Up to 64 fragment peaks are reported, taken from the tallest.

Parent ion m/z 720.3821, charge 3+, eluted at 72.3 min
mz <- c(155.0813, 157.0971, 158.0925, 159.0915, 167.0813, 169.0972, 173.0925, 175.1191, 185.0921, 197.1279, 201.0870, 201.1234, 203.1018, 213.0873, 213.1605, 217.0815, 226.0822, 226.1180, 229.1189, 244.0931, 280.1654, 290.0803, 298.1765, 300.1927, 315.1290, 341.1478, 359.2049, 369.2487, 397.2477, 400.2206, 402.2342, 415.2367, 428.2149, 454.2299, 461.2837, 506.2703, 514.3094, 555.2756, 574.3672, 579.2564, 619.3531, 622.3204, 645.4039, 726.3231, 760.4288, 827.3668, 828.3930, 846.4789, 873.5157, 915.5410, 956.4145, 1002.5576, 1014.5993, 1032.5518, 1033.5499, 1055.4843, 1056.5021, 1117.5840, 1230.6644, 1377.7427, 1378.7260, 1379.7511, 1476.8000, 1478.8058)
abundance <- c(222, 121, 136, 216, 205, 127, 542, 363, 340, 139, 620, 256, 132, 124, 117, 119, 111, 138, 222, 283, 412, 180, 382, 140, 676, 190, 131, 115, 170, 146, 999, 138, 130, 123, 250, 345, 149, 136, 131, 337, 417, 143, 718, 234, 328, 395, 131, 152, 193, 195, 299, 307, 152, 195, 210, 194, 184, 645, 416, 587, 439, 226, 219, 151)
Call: AENAPSIVFIDEIDAIGTKR (99%)
Elemental formula: C95H155N25O32
Precursor mass error: -1.2 ppm
Precursor neutral mass: 2158.124 Da
Stretches of unproven order: A1-E2, A4-I7, G17-K19
Fragment annotation:
y6	645.4039
b3	315.1290
y10	1117.5840
b2	201.0870
y12	1377.7427
a2	173.0925
y11	1230.6644
internal-PSI-H2O	280.1654
internal-PSI	298.1765
y1	175.1191
y7	760.4288
y9	1002.5576
y4	461.2837
y13	1476.8000
y8	873.5157
internal-PSIV	397.2477
internal-SIV	300.1927
y1-NH3	158.0925
y5	574.3672

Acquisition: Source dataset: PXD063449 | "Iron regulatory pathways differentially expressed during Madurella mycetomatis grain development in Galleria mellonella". The biological source of the sample is Madurella mycetomatis. Sample details: strain: MM55; material: mycelia; treatment: iron limitation; time: 7 days; medium: iron-deplete yeast nitrogen base with glucose and glutamine, pH 6.5; extract: SDS lysate, FASP tryptic digest. Enzyme: trypsin. Instrument and fragmentation method: Q Exactive, HCD.